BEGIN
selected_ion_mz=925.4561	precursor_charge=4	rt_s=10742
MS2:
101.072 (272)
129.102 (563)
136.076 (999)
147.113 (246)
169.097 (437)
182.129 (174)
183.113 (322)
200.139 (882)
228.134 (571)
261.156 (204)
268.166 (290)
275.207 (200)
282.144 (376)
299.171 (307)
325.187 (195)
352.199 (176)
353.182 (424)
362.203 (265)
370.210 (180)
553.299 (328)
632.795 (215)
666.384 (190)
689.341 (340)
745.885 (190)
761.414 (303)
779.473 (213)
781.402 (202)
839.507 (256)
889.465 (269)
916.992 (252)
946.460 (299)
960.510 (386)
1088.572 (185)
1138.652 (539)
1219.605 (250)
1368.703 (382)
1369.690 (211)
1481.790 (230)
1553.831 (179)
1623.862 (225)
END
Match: EDVRQEQHIELIASENYASPAVMQAQGTQLTNK (90%)
Modifications: none
Chemical formula: C156H252N46O56S
Calculated monoisotopic mass: 3697.8006 Da
Taxon: Bordetella bronchiseptica
Residues whose order the peaks leave open: E1-E10, S14-N16, Y17-V22, G27-L30
Labelled peaks: y1 147.113, y2 261.156, y3 362.203, y7 761.414, y8 889.465, y9 960.510, y10 1088.572, y11 1219.605, b10²⁺ 632.795, b11²⁺ 689.341, b12²⁺ 745.885, b13²⁺ 781.402, b16²⁺ 946.460, y1-H2O 129.102, PAV internal 268.166, imm(Q) 101.072, imm(Y) 136.076

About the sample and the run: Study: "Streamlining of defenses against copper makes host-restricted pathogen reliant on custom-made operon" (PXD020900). The analysed material came from Bordetella bronchiseptica. The sample: material: cells; medium: Stainer-Scholte medium. Cleavage enzyme: trypsin. Run on Q Exactive.